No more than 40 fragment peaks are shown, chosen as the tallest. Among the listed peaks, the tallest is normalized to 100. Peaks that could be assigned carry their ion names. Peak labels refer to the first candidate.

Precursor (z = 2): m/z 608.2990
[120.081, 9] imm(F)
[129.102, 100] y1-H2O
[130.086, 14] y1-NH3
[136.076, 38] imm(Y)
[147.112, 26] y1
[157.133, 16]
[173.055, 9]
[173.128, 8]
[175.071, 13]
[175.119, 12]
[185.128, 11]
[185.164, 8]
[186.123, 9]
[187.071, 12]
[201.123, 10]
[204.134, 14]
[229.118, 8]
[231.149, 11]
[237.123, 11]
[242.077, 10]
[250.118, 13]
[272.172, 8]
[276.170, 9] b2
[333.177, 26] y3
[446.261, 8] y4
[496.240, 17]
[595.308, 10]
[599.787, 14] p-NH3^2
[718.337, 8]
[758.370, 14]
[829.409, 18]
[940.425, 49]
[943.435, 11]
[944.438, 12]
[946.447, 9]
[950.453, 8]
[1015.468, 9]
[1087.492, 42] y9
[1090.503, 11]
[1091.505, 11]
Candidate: KFSEDYLGEK (almost certain)
Modifications: none
Molecular formula: C55H82N12O19
Monoisotopic mass: 1214.5819 Da
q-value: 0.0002
Measured neutral mass: 1214.583 Da
Further peaks fit a co-eluting peptide: DSGEAYVYEGK/2 at m/z 609.27, with y2 (204.134), y4 (496.240), y5 (595.308), y6 (758.370), y7 (829.409), y9 (1015.468)

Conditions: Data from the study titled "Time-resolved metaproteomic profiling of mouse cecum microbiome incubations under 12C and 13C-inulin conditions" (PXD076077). The digestion used trypsin. Instrument: Orbitrap Fusion; fragmentation: HCD.